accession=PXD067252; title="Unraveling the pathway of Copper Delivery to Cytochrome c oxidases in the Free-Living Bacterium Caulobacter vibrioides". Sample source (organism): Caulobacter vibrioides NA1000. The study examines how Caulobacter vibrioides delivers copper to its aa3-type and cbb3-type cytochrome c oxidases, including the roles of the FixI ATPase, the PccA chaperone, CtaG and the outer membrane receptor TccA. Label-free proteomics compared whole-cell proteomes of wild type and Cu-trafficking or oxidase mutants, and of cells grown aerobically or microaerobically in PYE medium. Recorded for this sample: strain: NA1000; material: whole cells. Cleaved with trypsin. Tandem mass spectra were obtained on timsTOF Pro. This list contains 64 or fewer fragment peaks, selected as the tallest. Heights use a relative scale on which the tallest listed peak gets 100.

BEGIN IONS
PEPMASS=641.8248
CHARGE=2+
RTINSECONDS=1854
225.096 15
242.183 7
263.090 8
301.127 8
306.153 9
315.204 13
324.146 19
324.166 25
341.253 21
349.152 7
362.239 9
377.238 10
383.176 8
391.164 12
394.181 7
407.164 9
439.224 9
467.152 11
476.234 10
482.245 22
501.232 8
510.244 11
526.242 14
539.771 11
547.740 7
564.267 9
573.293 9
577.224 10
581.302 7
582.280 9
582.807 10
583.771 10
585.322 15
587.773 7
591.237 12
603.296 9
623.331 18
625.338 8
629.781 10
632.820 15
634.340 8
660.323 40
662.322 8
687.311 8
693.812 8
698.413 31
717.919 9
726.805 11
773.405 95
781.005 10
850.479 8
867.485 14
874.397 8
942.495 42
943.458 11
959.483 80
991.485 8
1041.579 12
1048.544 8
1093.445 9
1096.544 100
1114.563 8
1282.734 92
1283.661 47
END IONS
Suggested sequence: VSHWLWNQGR (90%)
PTMs: none
Mass error: -1.3 ppm
Bond coverage: 4 of 9
Organism: Caulobacter vibrioides
Observed mass: 1281.635 Da
Residues the ladder does not order: V1-S2, W6-R10
Assigned peaks: 660.323 y5; 773.405 y6; 959.483 y7; 1096.544 y8; 324.166 b3; 510.244 b4; 623.331 b5; 583.771 y9-NH3 2+; 306.153 b3-H2O; 632.820 parent-H2O 2+